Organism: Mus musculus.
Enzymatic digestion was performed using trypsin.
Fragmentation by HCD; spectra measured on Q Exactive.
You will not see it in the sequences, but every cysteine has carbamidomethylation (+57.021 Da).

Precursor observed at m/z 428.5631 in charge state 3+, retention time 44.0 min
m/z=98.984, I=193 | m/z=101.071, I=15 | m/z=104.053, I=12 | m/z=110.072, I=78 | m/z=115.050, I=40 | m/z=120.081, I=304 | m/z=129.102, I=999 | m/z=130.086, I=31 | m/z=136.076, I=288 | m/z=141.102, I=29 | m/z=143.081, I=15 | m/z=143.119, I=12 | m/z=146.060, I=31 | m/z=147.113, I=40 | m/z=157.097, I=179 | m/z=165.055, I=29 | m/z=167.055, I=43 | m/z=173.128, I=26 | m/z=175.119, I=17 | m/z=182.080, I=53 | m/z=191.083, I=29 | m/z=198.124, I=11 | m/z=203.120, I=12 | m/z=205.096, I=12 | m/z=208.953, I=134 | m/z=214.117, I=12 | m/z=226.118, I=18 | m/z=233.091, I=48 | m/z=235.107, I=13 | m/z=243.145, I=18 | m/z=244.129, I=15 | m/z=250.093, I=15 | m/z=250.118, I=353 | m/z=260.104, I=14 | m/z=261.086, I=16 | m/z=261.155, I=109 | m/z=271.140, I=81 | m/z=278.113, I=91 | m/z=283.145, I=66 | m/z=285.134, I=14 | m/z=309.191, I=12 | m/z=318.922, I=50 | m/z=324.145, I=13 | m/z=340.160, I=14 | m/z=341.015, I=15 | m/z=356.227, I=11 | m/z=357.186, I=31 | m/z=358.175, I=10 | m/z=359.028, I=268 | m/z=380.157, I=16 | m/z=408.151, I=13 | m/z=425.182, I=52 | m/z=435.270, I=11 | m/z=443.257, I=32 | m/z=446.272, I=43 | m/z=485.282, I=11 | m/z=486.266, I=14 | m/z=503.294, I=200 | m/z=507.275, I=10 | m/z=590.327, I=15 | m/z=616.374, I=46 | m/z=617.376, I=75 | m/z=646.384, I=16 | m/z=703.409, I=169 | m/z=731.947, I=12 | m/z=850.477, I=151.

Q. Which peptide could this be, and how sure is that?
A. GVNYFSIK(gg)NK
Probability: 0.99
Runners-up: nothing close

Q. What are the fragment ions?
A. y1 at 147.113, y2 at 261.155, y3 at 503.294, y4 at 616.374, y5 at 703.409, y6 at 850.477, y7(2+) at 507.275, b2 at 157.097, b3 at 271.140, y1-17 at 130.086, y2-17 at 244.129, y3-18 at 485.282, y3-17 at 486.266, a2 at 129.102, a3 at 243.145, int(VN) at 214.117, int(FS) at 235.107, int(NY-28) at 250.118, int(NY) at 278.113, int(IK(gg)) at 356.227, int(K(gg)N) at 357.186, int(NYF) at 425.182, int(FSIK(gg)) at 590.327, Imm-F at 120.081, Imm-Y at 136.076